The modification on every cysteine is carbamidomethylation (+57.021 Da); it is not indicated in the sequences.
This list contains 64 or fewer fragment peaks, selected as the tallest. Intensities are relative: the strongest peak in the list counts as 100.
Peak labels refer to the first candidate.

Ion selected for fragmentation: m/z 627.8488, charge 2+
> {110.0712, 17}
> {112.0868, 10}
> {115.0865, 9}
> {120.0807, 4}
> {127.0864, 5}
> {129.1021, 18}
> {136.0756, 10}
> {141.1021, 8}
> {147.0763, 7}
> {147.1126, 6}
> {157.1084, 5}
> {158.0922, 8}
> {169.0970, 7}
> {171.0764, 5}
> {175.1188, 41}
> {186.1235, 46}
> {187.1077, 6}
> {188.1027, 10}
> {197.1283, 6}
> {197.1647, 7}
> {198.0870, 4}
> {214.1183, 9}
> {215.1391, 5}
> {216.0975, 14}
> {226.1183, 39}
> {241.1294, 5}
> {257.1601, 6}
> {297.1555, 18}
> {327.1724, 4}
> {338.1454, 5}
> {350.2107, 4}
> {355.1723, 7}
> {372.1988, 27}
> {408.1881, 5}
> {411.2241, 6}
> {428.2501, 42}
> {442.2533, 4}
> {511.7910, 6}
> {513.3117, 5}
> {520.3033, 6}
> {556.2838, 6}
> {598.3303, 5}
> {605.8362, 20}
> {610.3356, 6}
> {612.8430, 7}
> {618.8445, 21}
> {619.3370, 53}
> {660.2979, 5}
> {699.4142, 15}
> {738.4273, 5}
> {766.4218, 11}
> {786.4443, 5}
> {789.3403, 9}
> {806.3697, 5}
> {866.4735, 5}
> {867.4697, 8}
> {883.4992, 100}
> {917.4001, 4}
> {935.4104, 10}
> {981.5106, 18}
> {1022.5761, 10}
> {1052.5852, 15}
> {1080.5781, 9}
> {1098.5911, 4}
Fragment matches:
mz,ion
175.12,y1 +R
699.41,y6
350.21,y6²⁺
786.44,y7 +S
883.50,y8 +P
442.25,y8²⁺
520.30,y9²⁺ +R
216.10,b2 +NT
372.20,b3 +R
556.28,b5 +PS
327.17,b6²⁺ +P
766.42,b7 +L
867.47,b8 +T
981.51,b9 +N
1080.58,b10 +V
157.11,y1-H2O
158.09,y1-NH3
257.16,y2-NH3
866.47,y8-NH3
1022.58,y9-NH3
511.79,y9-NH3²⁺
198.09,b2-H2O
355.17,b3-NH3
188.10,a2
738.43,a7
1052.59,a10
618.84,parent-H2O²⁺
619.34,parent-NH3²⁺
186.12,int NV-CO
197.13,int LT-H2O
214.12,int NV
215.14,int LT
428.25,int LTNV
112.09,imm. R-NH3
Proposed sequence: NTRPSPLTNVR (0.99)
Mods: none | Error: -0.8 ppm | Backbone bonds with an ion: 9 of 10 | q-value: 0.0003 | Source protein: Inward rectifier potassium channel 13 (KCNJ13, E1BN00) | Taxon: Bos taurus | Observed mass: 1253.683 Da | Termini: one end was not made by the enzyme | Stretches of unproven order: N1-T2

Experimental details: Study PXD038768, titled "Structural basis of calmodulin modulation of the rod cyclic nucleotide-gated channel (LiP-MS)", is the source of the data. Organism of origin: Bos taurus. The sample: material: rod outer segment membranes. Proteins were proteolysed with trypsin. Tandem mass spectra were obtained on Orbitrap Exploris 480 by means of HCD fragmentation.